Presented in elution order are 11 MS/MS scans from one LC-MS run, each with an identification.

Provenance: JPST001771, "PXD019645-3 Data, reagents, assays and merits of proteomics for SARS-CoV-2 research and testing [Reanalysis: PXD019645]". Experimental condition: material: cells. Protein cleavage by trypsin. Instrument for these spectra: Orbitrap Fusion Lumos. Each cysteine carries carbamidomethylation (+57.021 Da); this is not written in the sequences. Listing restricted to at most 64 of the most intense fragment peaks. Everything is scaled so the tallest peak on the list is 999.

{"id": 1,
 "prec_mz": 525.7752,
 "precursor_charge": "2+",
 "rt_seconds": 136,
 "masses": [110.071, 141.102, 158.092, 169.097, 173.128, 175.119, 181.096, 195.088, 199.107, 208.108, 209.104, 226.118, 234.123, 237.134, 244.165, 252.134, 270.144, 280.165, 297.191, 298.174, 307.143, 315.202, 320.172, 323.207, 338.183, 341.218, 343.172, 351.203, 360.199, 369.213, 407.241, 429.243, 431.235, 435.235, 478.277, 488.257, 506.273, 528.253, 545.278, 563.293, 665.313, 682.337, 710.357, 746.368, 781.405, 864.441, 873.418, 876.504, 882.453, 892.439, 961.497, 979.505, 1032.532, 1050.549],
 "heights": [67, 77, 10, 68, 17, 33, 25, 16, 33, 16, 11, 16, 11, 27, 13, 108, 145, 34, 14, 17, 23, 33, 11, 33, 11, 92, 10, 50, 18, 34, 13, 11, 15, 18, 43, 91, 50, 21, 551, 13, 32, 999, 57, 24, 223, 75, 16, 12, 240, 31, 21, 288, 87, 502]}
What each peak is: 175.119 (y1 +R), 360.199 (y4 +GGA), 431.235 (y5 +A), 488.257 (y6 +G), 545.278 (y7 +G), 682.337 (y8 +H), 781.405 (y9 +V), 882.453 (y10 +T), 979.505 (y11 +P), 169.097 (b2 +AP), 270.144 (b3 +T), 369.213 (b4 +V), 506.273 (b5 +H), 563.293 (b6 +G), 158.092 (y1-NH3), 343.172 (y4-NH3), 528.253 (y7-NH3), 665.313 (y8-NH3), 864.441 (y10-H2O), 961.497 (y11-H2O), 252.134 (b3-H2O), 351.203 (b4-H2O), 141.102 (a2), 341.218 (a4), 478.277 (a5), 1050.549 (parent), 181.096 (PT-H2O internal), 195.088 (HG internal), 199.107 (PT internal), 237.134 (VH internal), 280.165 (PTV-H2O internal), 298.174 (PTV internal), 320.172 (TVH-H2O internal), 338.183 (TVH internal), 435.235 (PTVH internal), 110.071 (immonium H)
Sequence: APTVHGGAGGAR - 0.99

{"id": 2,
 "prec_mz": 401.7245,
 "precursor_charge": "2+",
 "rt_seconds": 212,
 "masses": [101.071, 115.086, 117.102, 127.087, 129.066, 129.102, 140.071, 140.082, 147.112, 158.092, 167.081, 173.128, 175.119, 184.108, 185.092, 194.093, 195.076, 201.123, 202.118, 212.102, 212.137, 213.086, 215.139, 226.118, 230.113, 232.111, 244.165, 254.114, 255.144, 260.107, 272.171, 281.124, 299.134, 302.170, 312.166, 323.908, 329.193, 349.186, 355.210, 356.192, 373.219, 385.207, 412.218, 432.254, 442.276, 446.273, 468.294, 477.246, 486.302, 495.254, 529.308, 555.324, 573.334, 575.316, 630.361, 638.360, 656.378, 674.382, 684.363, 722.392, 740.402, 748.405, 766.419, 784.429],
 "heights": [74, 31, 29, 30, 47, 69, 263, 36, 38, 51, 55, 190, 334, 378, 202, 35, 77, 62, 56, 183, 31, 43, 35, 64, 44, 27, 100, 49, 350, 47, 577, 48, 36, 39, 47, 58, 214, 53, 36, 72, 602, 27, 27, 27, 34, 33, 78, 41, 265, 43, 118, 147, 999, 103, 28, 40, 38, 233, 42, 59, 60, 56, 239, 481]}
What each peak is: 175.119 (y1 +R), 272.171 (y2 +P), 373.219 (y3 +T), 486.302 (y4 +L), 573.334 (y5 +S), 674.382 (y6 +T), 230.113 (b2 +QT), 158.092 (y1-NH3), 255.144 (y2-NH3), 355.210 (y3-H2O), 356.192 (y3-NH3), 468.294 (y4-H2O), 555.324 (y5-H2O), 212.102 (b2-H2O), 213.086 (b2-NH3), 299.134 (b3-H2O), 412.218 (b4-H2O), 101.071 (a1), 202.118 (a2), 173.128 (SL-CO internal), 201.123 (SL internal), 215.139 (LT internal), 302.170 (TSL internal)
Sequence: QTSLTPR - 0.99

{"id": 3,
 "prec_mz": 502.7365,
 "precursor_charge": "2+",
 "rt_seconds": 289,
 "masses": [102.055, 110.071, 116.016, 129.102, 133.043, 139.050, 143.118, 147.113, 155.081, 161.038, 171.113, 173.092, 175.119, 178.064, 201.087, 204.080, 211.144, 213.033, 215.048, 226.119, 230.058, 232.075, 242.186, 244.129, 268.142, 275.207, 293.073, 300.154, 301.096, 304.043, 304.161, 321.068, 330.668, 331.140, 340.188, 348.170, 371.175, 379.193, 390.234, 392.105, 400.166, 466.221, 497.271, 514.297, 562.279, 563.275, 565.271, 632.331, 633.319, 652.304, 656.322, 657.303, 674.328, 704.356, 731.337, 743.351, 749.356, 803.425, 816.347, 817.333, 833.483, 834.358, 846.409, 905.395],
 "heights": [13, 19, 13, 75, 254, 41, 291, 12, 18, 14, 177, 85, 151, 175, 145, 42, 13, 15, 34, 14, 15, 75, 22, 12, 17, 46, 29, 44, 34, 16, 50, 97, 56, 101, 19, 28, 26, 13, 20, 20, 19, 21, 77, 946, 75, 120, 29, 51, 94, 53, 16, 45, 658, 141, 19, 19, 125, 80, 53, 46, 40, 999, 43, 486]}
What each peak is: 175.119 (y1 +R), 304.161 (y2 +E), 514.297 (y4 +PL), 674.328 (y5 +C), 834.358 (y6 +C), 905.395 (y7 +A), 171.113 (b2 +VA), 331.140 (b3 +C), 497.271 (y4-NH3), 656.322 (y5-H2O), 657.303 (y5-NH3), 816.347 (y6-H2O), 817.333 (y6-NH3), 143.118 (a2), 204.080 (AC-CO internal), 211.144 (PL internal), 232.075 (AC internal), 293.073 (CC-CO internal), 321.068 (CC internal), 340.188 (PLE internal), 371.175 (CPL internal), 392.105 (ACC internal), 102.055 (immonium E), 133.043 (immonium C(cam))
Sequence: VACCPLER - 0.99

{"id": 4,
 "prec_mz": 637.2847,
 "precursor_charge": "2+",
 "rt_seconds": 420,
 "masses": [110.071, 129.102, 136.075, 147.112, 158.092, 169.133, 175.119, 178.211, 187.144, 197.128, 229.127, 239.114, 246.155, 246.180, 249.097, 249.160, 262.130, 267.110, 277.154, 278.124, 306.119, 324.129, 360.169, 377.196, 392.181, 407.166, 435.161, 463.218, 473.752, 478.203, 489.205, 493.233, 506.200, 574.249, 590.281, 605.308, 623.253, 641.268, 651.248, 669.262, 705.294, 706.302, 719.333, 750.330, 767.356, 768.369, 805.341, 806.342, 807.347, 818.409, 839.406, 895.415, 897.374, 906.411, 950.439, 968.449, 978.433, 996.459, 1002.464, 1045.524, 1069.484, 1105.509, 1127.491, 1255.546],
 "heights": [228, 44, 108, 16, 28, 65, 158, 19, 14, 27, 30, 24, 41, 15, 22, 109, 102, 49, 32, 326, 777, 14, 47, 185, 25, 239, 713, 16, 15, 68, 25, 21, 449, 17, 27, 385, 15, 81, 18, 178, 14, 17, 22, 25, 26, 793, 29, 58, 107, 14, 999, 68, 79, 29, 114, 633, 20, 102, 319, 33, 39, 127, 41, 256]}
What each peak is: 175.119 (y1 +R), 246.155 (y2 +A), 377.196 (y3 +M), 605.308 (y5 +VE), 768.369 (y6 +Y), 839.406 (y7 +A), 968.449 (y8 +E), 1105.509 (y9 +H), 306.119 (b3 +(-17.03)-QGH), 435.161 (b4 +E), 506.200 (b5 +A), 669.262 (b6 +Y), 897.374 (b8 +VE), 158.092 (y1-NH3), 229.127 (y2-NH3), 360.169 (y3-NH3), 950.439 (y8-H2O), 651.248 (b6-H2O), 278.124 (a3), 407.166 (a4), 478.203 (a5), 641.268 (a6), 239.114 (HE-CO internal), 249.097 (HE-H2O internal), 267.110 (HE internal), 324.129 (GHE internal), 392.181 (YVE internal), 463.218 (EAYV internal), 110.071 (immonium H), 136.075 (immonium Y)
Sequence: (-17.03)-QGHEAYVEMAR - 0.99

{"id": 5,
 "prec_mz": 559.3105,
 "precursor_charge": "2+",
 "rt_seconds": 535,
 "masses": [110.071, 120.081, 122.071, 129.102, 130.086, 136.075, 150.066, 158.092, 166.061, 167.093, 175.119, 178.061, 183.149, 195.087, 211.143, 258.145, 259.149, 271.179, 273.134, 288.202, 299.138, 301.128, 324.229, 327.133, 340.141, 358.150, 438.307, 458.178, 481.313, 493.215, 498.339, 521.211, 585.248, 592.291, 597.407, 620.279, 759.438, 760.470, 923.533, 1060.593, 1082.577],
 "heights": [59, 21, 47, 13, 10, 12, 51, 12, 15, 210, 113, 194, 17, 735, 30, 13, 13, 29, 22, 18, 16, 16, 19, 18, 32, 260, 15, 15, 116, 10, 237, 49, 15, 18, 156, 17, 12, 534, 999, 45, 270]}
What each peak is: 175.119 (y1 +R), 288.202 (y2 +L), 498.339 (y4 +PL), 597.407 (y5 +V), 760.470 (y6 +Y), 923.533 (y7 +Y), 1060.593 (y8 +H), 195.087 (b2 +GH), 358.150 (b3 +Y), 521.211 (b4 +Y), 620.279 (b5 +V), 158.092 (y1-NH3), 271.179 (y2-NH3), 481.313 (y4-NH3), 340.141 (b3-H2O), 167.093 (a2), 493.215 (a4), 183.149 (PL-CO internal), 211.143 (PL internal), 273.134 (HY-CO internal), 299.138 (YY-CO internal), 301.128 (HY internal), 324.229 (PLL internal), 327.133 (YY internal), 110.071 (immonium H), 136.075 (immonium Y)
Sequence: GHYYVPLLR - 0.99

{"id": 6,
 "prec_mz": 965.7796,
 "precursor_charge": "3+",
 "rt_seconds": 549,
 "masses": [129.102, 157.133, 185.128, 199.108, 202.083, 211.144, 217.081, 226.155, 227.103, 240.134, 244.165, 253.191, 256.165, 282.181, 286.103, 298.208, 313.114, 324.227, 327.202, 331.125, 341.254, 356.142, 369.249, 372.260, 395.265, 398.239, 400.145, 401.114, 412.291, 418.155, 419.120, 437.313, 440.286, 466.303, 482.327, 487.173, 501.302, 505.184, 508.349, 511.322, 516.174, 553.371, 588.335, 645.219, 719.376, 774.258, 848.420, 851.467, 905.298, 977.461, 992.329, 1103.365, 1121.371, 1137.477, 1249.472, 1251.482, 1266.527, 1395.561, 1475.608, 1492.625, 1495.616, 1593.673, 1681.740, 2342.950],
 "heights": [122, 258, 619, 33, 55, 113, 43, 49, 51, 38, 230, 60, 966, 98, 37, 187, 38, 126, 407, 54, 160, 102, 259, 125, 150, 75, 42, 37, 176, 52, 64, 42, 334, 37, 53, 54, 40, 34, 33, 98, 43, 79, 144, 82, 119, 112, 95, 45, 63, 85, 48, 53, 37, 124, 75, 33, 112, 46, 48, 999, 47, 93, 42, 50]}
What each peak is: 244.165 (y2 +PK), 372.260 (y3 +K), 501.302 (y4 +E), 588.335 (y5 +S), 719.376 (y6 +M), 848.420 (y7 +E), 977.461 (y8 +E), 1266.527 (y10 +EC), 1492.625 (y12 +PE), 1593.673 (y13 +T), 2342.950 (y21), 185.128 (b2 +LA), 256.165 (b3 +A), 369.249 (b4 +L), 440.286 (b5 +A), 553.371 (b6 +L), 129.102 (y1-H2O), 226.155 (y2-H2O), 1475.608 (y12-NH3), 157.133 (a2), 341.254 (a4), 412.291 (a5), 199.108 (TP internal), 202.083 (NS internal), 217.081 (SE internal), 227.103 (PE internal), 313.114 (SEN-H2O internal), 327.202 (AALA internal), 331.125 (SEN internal), 356.142 (PEE internal), 401.114 (EEC-H2O internal), 418.155 (SSEN internal), 419.120 (EEC internal), 516.174 (PEEC internal), 645.219 (PEECE internal), 774.258 (PEECEE internal)
Sequence: LAALALASSENSSSTPEECEEMSEKPK - 0.99

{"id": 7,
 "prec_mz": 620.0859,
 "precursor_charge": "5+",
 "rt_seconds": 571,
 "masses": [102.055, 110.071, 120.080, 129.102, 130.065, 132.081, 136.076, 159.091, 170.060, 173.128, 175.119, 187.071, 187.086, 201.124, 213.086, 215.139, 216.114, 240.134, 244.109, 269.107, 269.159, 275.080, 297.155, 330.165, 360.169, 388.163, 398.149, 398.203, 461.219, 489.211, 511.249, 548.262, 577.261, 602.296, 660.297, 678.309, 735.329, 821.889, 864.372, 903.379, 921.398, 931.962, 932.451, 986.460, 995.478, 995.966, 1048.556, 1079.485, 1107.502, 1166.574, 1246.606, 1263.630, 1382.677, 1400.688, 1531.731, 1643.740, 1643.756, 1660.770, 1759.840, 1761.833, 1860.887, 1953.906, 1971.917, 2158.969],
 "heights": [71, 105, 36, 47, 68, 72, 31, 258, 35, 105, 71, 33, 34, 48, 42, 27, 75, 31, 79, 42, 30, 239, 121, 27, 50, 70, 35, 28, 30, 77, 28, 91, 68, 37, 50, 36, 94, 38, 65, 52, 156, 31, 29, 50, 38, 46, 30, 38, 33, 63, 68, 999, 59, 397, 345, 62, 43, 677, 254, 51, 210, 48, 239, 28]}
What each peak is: 175.119 (y1 +R), 1166.574 (y9), 1263.630 (y10 +P), 1400.688 (y11 +H), 1531.731 (y12 +M), 511.249 (y12+++), 1660.770 (y13 +E), 1759.840 (y14 +V), 1860.887 (y15 +T), 577.261 (b5), 678.309 (b6 +T), 735.329 (b7 +G), 864.372 (b8 +E), 921.398 (b9 +G), 1246.606 (y10-NH3), 1382.677 (y11-H2O), 1643.756 (y13-NH3), 821.889 (y13-H2O++), 1971.917 (y16-H2O), 986.460 (y16-H2O++), 2158.969 (y17-NH3), 240.134 (b2-H2O), 660.297 (b6-H2O), 903.379 (b9-H2O), 173.128 (TV-CO internal), 187.071 (GE internal), 201.124 (TV internal), 216.114 (GW-CO internal), 244.109 (GW internal), 269.107 (MH internal), 330.165 (ETV internal), 398.149 (EMH internal), 102.055 (immonium E), 110.071 (immonium H), 120.080 (immonium F), 136.076 (immonium Y), 159.091 (immonium W)
Sequence: KEFGDTGEGWETVEMHPAYTEEELRR - 0.99

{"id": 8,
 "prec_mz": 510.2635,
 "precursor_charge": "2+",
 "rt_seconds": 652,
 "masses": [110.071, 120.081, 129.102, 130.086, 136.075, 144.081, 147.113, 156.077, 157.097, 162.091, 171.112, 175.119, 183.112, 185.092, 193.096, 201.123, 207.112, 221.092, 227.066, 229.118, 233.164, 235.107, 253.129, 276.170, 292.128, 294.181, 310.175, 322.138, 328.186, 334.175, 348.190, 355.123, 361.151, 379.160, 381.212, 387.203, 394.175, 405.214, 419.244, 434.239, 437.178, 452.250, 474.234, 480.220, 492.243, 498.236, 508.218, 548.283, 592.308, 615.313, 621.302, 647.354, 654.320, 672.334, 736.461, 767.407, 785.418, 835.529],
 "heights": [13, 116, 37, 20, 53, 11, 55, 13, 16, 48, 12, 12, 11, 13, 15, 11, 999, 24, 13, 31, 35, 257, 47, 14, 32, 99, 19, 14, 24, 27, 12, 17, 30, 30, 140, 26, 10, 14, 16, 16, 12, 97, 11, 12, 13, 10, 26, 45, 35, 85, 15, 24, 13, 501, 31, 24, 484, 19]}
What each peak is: 147.113 (y1 +K), 294.181 (y2 +F), 381.212 (y3 +S), 452.250 (y4 +A), 615.313 (y5 +Y), 672.334 (y6 +G), 785.418 (y7 +L), 235.107 (b2 +SF), 348.190 (b3 +L), 405.214 (b4 +G), 129.102 (y1-H2O), 130.086 (y1-NH3), 276.170 (y2-H2O), 434.239 (y4-H2O), 654.320 (y6-H2O), 767.407 (y7-H2O), 387.203 (b4-H2O), 621.302 (b6-H2O), 207.112 (a2), 171.112 (LG internal), 193.096 (GY-CO internal), 221.092 (GY internal), 292.128 (GYA internal), 322.138 (YAS internal), 334.175 (LGY internal), 379.160 (GYAS internal), 120.081 (immonium F), 136.075 (immonium Y)
Sequence: SFLGYASFK - 0.99

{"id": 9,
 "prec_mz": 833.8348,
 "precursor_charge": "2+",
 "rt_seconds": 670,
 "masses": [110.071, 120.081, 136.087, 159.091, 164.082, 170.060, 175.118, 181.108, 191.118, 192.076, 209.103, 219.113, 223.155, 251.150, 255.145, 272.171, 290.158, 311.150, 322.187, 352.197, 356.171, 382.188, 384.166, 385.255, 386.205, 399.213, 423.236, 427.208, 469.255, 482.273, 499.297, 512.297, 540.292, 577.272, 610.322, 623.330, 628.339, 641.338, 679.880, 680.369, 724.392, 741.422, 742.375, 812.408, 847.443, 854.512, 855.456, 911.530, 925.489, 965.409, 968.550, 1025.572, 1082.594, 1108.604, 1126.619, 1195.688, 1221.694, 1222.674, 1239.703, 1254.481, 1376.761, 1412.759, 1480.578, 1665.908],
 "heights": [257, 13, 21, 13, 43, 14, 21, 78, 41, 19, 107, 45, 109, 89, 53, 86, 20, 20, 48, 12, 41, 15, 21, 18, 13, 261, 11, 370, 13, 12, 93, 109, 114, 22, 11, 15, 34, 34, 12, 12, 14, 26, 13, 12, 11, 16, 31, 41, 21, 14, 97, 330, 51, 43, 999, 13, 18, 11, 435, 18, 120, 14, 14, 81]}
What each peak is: 175.118 (y1 +R), 577.272 (y4 +WSE), 965.409 (y7 +CID), 1254.481 (y9 +CE), 1480.578 (y11 +PE), 159.091 (immonium W)
Sequence: WPECECIDWSER - 0.90

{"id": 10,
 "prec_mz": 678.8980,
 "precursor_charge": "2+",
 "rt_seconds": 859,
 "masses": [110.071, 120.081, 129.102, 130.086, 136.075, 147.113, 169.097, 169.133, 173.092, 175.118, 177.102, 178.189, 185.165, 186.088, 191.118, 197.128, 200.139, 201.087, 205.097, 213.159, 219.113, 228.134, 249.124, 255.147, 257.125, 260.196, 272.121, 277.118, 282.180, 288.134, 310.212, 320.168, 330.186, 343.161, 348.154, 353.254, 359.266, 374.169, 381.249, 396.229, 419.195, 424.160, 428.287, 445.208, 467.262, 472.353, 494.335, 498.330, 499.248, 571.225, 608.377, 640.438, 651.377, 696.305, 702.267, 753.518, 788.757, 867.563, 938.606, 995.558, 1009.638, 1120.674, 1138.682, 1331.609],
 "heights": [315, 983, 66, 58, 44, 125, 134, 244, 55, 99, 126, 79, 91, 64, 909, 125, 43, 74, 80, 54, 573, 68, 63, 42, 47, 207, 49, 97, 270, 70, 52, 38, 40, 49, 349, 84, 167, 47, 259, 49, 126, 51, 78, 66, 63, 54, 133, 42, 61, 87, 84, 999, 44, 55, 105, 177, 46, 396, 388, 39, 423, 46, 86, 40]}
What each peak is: 147.113 (y1 +K), 260.196 (y2 +L), 359.266 (y3 +V), 472.353 (y4 +L), 640.438 (y6 +PA), 753.518 (y7 +L), 867.563 (y8 +N), 938.606 (y9 +A), 1009.638 (y10 +A), 1138.682 (y11 +E), 219.113 (b2 +AF), 348.154 (b3 +E), 419.195 (b4 +A), 129.102 (y1-H2O), 130.086 (y1-NH3), 1120.674 (y11-H2O), 191.118 (a2), 169.097 (PA internal), 173.092 (EA-CO internal), 185.165 (LV-CO internal), 186.088 (AN internal), 200.139 (NL-CO internal), 201.087 (EA internal), 213.159 (LV internal), 228.134 (NL internal), 249.124 (FE-CO internal), 257.125 (AAN internal), 272.121 (EAA internal), 277.118 (FE internal), 282.180 (LPA internal), 381.249 (PALV internal), 494.335 (PALVL internal), 120.081 (immonium F)
Sequence: AFEAANLPALVLK - 0.99

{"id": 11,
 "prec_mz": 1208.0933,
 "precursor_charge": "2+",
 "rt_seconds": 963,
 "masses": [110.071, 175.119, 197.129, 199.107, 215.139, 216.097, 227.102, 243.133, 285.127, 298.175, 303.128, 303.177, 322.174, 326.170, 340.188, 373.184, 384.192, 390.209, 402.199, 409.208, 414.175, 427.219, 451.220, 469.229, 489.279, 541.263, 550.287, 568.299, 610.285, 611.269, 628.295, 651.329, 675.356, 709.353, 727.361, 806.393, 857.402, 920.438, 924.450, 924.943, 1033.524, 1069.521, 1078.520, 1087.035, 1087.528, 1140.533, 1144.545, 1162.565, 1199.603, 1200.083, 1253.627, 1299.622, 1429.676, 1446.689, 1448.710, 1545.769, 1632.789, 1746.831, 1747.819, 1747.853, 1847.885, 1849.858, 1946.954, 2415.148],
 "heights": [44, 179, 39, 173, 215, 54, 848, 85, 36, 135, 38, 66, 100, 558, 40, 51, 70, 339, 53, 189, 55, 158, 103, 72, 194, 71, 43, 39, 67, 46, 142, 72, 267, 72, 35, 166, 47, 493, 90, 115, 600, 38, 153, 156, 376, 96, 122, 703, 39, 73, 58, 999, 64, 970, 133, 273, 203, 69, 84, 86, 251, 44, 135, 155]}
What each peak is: 175.119 (y1 +R), 303.177 (y2 +Q), 390.209 (y3 +S), 489.279 (y4 +V), 675.356 (y5 +W), 806.393 (y6 +M), 920.438 (y7 +N), 1033.524 (y8 +I), 1162.565 (y9 +E), 1299.622 (y10 +H), 1446.689 (y11 +F), 1545.769 (y12 +V), 1632.789 (y13 +S), 1746.831 (y14 +N), 1847.885 (y15 +T), 924.450 (y15++), 1946.954 (y16 +V), 1087.035 (y18++ +PE), 243.133 (b2 +EL), 340.188 (b3 +P), 469.229 (b4 +E), 568.299 (b5 +V), 1253.627 (b11), 373.184 (y3-NH3), 1144.545 (y9-H2O), 1429.676 (y11-NH3), 1078.520 (y18-NH3++), 322.174 (b3-H2O), 451.220 (b4-H2O), 550.287 (b5-H2O), 651.329 (b6-H2O), 215.139 (a2), 199.107 (PE-CO internal), 216.097 (TN internal), 227.102 (PE internal), 303.128 (TNS internal), 326.170 (PEV internal), 402.199 (VTNS internal), 414.175 (FHE internal), 427.219 (PEVT internal), 541.263 (PEVTN internal), 628.295 (PEVTNS internal), 110.071 (immonium H), 924.943 (y15++ 13C), 1087.528 (y18++ 13C)
Sequence: ELPEVTNSVFHEINMWVSQR - 0.99